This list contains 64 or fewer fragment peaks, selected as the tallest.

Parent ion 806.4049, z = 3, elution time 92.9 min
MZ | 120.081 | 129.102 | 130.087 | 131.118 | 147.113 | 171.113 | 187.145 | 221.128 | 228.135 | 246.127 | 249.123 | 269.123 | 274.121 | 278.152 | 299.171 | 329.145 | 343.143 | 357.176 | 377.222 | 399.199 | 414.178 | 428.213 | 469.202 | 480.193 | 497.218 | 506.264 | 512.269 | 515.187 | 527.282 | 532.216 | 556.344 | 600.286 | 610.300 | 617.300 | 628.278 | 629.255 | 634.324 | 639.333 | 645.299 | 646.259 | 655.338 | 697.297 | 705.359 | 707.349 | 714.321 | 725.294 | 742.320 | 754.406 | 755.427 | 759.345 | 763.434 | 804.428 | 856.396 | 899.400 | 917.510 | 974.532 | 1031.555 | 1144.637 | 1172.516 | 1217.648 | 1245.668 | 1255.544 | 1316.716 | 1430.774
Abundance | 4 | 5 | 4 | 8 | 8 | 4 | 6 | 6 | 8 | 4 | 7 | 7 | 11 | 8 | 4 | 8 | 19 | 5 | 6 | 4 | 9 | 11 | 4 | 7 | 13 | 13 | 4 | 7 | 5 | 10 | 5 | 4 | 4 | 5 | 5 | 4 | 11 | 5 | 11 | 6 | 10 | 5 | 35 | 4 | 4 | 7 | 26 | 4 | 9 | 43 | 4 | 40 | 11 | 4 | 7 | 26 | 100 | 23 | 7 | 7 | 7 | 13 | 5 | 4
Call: IC(cam)SGNLNPMNATIGGIVAQEVMK
How sure: 99%
Next best: n/a
Matched intensity: 76%
Cleavages seen: 19 of 22
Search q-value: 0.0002
Protein: E1 ubiquitin-activating enzyme (410958, A0A7M7R561)
Location: 385-407
Measured neutral mass: 2416.193 Da
Residues whose order the peaks leave open: I1-C2, S3-N5
Fragment ions: 129.102 is y1-H2O, 130.087 is y1-NH3, 147.113 is y1, 171.113 is internal-IG, 228.135 is internal-NL, 246.127 is a2, 274.121 is b2, 278.152 is y2, 299.171 is internal-VAQ, 329.145 is internal-AQE, 343.143 is b3-H2O, 357.176 is internal-QEV, 377.222 is y3, 399.199 is internal-GNLN, 414.178 is internal-PMNA, 428.213 is internal-VAQE, 506.264 is y4, 515.187 is b5-NH3, 532.216 is b5, 617.300 is y5-NH3, 628.278 is b6-NH3, 634.324 is y5, 645.299 is b6, 705.359 is y6, 742.320 is b7-NH3, 759.345 is b7, 804.428 is y7, 856.396 is b8, 917.510 is y8, 974.532 is y9, 1031.555 is y10, 1144.637 is y11, 1172.516 is b11, 1255.544 is b12-H2O, 1316.716 is y13, 1430.774 is y14

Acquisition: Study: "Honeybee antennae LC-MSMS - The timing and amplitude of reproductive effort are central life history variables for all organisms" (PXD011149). Taxon: Apis mellifera. Nurse bee antennae homogenized in liquid nitrogen, urea/thiourea/CHAPS lysis, trypsin digestion, high pH reversed-phase fractionation into 7 fractions; nano-LC-MS/MS on Q Exactive HF with EASY-nLC 1200; label-free quantification in PEAKS. The enzyme used for digestion was trypsin.